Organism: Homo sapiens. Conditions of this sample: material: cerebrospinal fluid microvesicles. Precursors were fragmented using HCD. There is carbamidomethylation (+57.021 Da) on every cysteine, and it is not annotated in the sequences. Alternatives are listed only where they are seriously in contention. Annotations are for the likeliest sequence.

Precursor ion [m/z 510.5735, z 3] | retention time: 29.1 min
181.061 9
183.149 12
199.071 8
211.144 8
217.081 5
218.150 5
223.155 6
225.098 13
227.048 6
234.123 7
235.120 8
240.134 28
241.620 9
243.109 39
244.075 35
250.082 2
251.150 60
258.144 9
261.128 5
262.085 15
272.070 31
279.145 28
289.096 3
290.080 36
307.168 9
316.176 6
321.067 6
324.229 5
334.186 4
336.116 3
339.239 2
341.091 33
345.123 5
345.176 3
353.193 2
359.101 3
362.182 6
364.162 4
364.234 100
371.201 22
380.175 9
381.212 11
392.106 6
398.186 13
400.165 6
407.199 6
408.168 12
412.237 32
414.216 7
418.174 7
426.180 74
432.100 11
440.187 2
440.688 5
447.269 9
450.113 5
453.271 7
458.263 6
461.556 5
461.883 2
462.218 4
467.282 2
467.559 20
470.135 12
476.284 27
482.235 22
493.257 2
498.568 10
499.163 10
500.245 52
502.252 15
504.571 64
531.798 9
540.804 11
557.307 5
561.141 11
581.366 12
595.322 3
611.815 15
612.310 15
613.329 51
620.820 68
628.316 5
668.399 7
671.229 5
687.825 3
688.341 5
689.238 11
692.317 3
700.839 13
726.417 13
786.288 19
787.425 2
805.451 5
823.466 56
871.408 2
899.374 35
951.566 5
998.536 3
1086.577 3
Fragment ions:
243.109  y2
371.201  y3
500.245  y4
613.329  y5
307.168  y5(2+)
726.417  y6
823.466  y7
412.237  y7(2+)
951.566  y8
476.284  y8(2+)
540.804  y9(2+)
620.820  y10(2+)
414.216  y10(3+)
700.839  y11(2+)
467.559  y11(3+)
290.080  b2
450.113  b3
687.825  b11(2+)
225.098  y2-H2O
353.193  y3-H2O
482.235  y4-H2O
241.620  y4-H2O(2+)
595.322  y5-H2O
805.451  y7-H2O
467.282  y8-H2O(2+)
531.798  y9-H2O(2+)
611.815  y10-H2O(2+)
612.310  y10-NH3(2+)
692.317  y11-NH3(2+)
272.070  b2-H2O
432.100  b3-H2O
561.141  b4-H2O
689.238  b5-H2O
345.123  b5-H2O(2+)
786.288  b6-H2O
899.374  b7-H2O
262.085  a2
504.571  prec-H2O(3+)
183.149  int. PL-CO
211.144  int. PL
240.134  int. EK-H2O
258.144  int. EK
321.067  int. CC
324.229  int. PLL
339.239  int. KPL
345.176  int. EKS
400.165  int. CEK-H2O
418.174  int. CEK
453.271  int. PLLE
458.263  int. LEKS
581.366  int. PLLEK
668.399  int. PLLEKS
Candidates, best first: {"ECCEKPLLEKSH": 0.99}
Modifications: only the fixed ones
Precursor mass error: -1.8 ppm
Share of listed intensity explained: 60%
Bonds covered: 11 of 11
From protein: Albumin (ALB, P02768)
Species: Homo sapiens
Order not shown by the fragments: none